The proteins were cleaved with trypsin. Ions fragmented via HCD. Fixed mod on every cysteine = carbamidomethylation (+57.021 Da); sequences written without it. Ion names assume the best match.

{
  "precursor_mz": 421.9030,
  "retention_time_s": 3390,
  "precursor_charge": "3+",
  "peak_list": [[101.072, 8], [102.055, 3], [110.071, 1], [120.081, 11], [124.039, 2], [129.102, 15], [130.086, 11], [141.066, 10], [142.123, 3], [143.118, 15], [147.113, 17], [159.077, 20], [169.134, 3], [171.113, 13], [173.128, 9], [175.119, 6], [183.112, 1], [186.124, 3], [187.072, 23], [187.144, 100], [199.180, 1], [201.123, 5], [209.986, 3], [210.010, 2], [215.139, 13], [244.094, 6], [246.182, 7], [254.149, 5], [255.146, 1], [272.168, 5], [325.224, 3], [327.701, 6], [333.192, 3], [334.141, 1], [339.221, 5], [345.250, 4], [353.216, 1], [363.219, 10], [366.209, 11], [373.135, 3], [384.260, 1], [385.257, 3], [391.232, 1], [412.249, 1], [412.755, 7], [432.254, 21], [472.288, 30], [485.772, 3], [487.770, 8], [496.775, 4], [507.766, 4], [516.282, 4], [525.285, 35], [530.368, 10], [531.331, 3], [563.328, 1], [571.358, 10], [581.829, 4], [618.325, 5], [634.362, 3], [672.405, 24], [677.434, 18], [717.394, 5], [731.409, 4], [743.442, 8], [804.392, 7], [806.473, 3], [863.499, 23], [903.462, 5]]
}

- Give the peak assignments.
  102.055,immonium E
120.081,immonium F
129.102,y1-H2O+
130.086,y1-NH3+
143.118,int(LG-CO)
147.113,y1+
159.077,int(GE-CO)
171.113,int(LG)
173.128,y3++
186.124,int(GK)
187.072,int(GE)
187.144,a2+
215.139,b2+
244.094,int(GEG)
246.182,y2+
254.149,b3-H2O+
333.192,int(FGK)
334.141,int(GEF)
339.221,y6++
345.250,y3+
373.135,int(GEGE)
384.260,int(GKVV)
432.254,y8++
487.770,y9-H2O++
496.775,y9++
516.282,y10-H2O++
525.285,y10++
530.368,y5+
581.829,y11++
677.434,y6+
806.473,y7+
863.499,y8+

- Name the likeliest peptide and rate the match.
  1. TLGEGEFGKVVK (99%)

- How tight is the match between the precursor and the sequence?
  The deviation from the calculated m/z of 421.9030 is +0.1 ppm.

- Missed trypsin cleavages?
  1 found, after K9.